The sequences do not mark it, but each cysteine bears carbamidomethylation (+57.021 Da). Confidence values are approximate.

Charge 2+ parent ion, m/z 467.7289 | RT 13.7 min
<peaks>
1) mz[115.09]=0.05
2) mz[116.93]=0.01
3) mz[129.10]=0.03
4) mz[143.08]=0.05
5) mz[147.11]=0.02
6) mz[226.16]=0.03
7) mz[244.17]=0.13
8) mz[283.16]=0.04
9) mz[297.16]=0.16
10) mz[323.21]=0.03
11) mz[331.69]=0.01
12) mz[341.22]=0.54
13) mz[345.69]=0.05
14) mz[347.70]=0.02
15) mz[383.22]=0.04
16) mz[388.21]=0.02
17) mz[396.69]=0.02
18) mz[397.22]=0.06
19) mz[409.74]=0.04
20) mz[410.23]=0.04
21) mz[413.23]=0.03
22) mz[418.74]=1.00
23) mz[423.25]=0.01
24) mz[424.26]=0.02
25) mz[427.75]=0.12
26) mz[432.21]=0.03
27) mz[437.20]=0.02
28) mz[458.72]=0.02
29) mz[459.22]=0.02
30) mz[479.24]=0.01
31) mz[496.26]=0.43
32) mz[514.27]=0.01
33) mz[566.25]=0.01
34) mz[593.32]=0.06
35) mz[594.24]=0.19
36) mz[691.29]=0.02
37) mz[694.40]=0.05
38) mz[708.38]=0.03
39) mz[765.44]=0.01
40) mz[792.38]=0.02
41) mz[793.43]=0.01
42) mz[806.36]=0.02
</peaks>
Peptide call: AANRT(ph)PPK
Estimated confidence: 99%
Formula: C36H64N13O14P
Explained intensity: 87%
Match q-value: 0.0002
Protein: Tubulin polymerization-promoting protein (TPPP, O94811)
Neutral mass: 933.443 Da
Residues whose order the peaks leave open: N3-R4
Fragment matches:
115.09	a(2)
129.10	y(1)-H2O
143.08	b(2)
147.11	y(1)
226.16	y(2)-H2O
244.17	y(2)
297.16	b(6)-H3PO4++
323.21	y(3)-H2O
341.22	y(3)
345.69	b(7)-H3PO4++
347.70	y(6)-H3PO4++
383.22	y(7)-H3PO4++
396.69	y(6)++
413.23	b(4)
418.74	precursor-H3PO4++
424.26	y(4)-H3PO4
432.21	y(7)++
458.72	precursor-H2O++
459.22	precursor-NH3++
496.26	b(5)-H3PO4
566.25	a(5)
593.32	b(6)-H3PO4
594.24	b(5)
691.29	b(6)
694.40	y(6)-H3PO4
765.44	y(7)-H3PO4
792.38	y(6)

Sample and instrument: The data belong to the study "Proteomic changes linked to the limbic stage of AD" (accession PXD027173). The sample is from Homo sapiens. Enzyme: trypsin. Run on Q Exactive HF, fragmented with HCD.